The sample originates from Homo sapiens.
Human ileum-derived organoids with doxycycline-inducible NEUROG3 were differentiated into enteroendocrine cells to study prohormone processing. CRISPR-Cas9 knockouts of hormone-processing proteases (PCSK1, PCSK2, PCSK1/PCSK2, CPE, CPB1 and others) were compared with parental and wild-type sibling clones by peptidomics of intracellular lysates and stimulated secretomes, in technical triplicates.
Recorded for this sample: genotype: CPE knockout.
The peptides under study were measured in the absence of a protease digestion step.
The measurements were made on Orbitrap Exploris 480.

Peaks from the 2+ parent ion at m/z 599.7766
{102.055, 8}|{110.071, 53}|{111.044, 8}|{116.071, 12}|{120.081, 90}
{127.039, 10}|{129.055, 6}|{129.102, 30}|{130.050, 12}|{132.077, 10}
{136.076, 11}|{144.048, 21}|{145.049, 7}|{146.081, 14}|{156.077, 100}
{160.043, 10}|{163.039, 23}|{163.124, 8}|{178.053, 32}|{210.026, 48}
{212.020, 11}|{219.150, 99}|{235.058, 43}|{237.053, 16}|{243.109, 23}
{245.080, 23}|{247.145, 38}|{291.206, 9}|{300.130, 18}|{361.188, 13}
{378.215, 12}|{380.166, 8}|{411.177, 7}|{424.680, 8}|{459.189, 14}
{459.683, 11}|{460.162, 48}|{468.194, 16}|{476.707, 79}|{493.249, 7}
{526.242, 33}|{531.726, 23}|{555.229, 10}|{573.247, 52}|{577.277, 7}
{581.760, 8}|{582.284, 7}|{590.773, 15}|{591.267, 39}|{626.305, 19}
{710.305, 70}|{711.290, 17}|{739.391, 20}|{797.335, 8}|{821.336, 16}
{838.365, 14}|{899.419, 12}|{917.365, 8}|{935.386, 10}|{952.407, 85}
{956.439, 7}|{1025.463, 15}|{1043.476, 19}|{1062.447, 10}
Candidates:
  FVNQHLC(cam)GSH (prob. 99%)
Elemental formula: C51H75N17O15S; Theoretical neutral mass: 1197.5349 Da; Cleavages seen: 9 of 9; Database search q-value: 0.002; Observed mass: 1197.539 Da; Order not fixed by the main ion series: none
Peak identities:
156.077  y(1)+
243.109  y(2)+
300.130  y(3)+
460.162  y(4)+
573.247  y(5)+
710.305  y(6)+
838.365  y(7)+
952.407  y(8)+
476.707  y(8)++
526.242  y(9)++
247.145  b(2)+
361.188  b(3)+
626.305  b(5)+
739.391  b(6)+
899.419  b(7)+
956.439  b(8)+
1043.476  b(9)+
821.336  y(7)-NH3+
935.386  y(8)-NH3+
468.194  y(8)-NH3++
1025.463  b(9)-H2O+
219.150  a(2)+
590.773  parent-H2O++
591.267  parent-NH3++
380.166  int. NQH
110.071  H immonium
120.081  F immonium